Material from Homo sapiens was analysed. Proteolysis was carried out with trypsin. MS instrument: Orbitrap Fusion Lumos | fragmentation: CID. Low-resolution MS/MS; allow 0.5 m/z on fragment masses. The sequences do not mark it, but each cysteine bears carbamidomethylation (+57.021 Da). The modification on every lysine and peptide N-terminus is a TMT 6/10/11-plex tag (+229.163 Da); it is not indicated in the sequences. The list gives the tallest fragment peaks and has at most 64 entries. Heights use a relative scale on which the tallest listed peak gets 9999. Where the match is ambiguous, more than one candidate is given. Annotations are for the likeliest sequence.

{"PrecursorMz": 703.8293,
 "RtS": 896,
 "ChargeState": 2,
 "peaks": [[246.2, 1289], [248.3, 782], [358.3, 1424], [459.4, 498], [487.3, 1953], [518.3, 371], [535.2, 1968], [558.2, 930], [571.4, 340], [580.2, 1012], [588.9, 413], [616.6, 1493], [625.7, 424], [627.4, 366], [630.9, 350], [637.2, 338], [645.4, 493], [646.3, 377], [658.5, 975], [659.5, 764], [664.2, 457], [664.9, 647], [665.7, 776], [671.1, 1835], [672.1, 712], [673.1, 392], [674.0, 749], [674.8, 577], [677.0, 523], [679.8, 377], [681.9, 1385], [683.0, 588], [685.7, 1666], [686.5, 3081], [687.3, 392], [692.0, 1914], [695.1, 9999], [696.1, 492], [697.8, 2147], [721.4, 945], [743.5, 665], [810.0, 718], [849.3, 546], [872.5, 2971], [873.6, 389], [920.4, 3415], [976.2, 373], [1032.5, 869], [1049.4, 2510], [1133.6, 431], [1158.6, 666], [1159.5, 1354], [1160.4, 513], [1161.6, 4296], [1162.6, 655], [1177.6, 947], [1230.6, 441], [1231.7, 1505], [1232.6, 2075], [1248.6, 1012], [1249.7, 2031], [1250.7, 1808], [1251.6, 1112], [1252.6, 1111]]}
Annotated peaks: y2 246.2 | y4 535.2 | y6 721.4 | y8 920.4 | y9 1049.4 | b1 358.3 | b2 487.3 | b3 558.2 | b4 686.5 | b5 743.5 | b6 872.5 | b7 1032.5 | b8 1161.6 | b9 1232.6 | y4-NH3 518.3 | a2 459.4 | a4 658.5 | a8 1133.6 | prec-H2O++ 695.1 | b4 isotope 687.3 | b6 isotope 873.6 | b8 isotope 1162.6
Shortlist:
1. QEAQGECEAR (0.99)
Molecular formula: C52[13C]4H92N17[15N]O22S | Share of listed intensity explained: 54% | Backbone bonds with an ion: 9 of 9 | Species: Homo sapiens | Measured neutral mass: 1405.644 Da